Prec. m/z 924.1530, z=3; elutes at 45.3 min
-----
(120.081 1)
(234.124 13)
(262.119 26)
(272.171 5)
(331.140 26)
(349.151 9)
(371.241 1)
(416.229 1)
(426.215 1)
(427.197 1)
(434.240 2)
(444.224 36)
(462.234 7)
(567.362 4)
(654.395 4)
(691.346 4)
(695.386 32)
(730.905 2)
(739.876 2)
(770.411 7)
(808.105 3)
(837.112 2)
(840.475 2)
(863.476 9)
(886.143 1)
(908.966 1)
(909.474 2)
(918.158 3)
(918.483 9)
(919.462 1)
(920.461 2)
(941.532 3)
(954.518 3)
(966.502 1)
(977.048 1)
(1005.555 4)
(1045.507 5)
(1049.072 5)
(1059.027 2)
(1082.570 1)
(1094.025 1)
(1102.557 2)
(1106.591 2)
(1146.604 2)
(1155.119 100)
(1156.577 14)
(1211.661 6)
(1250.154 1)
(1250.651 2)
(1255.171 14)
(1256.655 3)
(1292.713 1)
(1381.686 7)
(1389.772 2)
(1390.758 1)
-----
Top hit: NFSLPDSGARPPAAPPLQNWSPVVPR - 99%
PTMs: none
Molecular formula: C126H192N36O35
Precursor error: +0.8 ppm
Intensity explained: 92%
Backbone bonds with an ion: 20 of 25
Precursor neutral mass: 2769.437 Da
Ion assignments: 1155.119 y(22)²⁺, 444.224 b(4)-H2O, 695.386 y(12)²⁺, 262.119 b(2), 331.140 b(3)-H2O, 1255.171 y(24)²⁺, 234.124 a(2), 863.476 y(16)²⁺, 349.151 b(3), 918.483 precursor-NH3³⁺, 462.234 b(4), 1381.686 b(14), 1211.661 y(23)²⁺, 272.171 y(2), 1045.507 b(10), 1049.072 y(20)²⁺, 691.346 b(14)²⁺, 654.395 y(6), 567.362 y(5), 1005.555 y(19)²⁺, 808.105 y(23)³⁺, 918.158 precursor-H2O³⁺, 954.518 y(8), 941.532 y(17)²⁺, 730.905 y(13)²⁺, 1250.651 b(24)²⁺+i, 1106.591 y(21)²⁺, 1389.772 y(12), 1146.604 y(22)-NH3²⁺, 1059.027 b(20)²⁺, 739.876 b(15)²⁺, 840.475 y(7), 909.474 b(18)²⁺+i, 434.240 a(4), 1102.557 b(21)²⁺, 837.112 y(24)³⁺, 1094.025 b(21)-NH3²⁺, 908.966 b(18)²⁺, 1082.570 y(9), 1250.154 b(24)²⁺, 1292.713 y(11), 977.048 y(18)²⁺, 886.143 y(25)³⁺, 371.241 y(3), 120.081 immonium F

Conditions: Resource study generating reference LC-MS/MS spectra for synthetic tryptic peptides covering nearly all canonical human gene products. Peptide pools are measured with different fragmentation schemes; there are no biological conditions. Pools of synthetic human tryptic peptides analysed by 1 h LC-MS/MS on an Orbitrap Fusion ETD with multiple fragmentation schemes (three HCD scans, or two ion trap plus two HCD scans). The sample: run type: standard. The fragments were produced by HCD. The peptides are synthetic standards.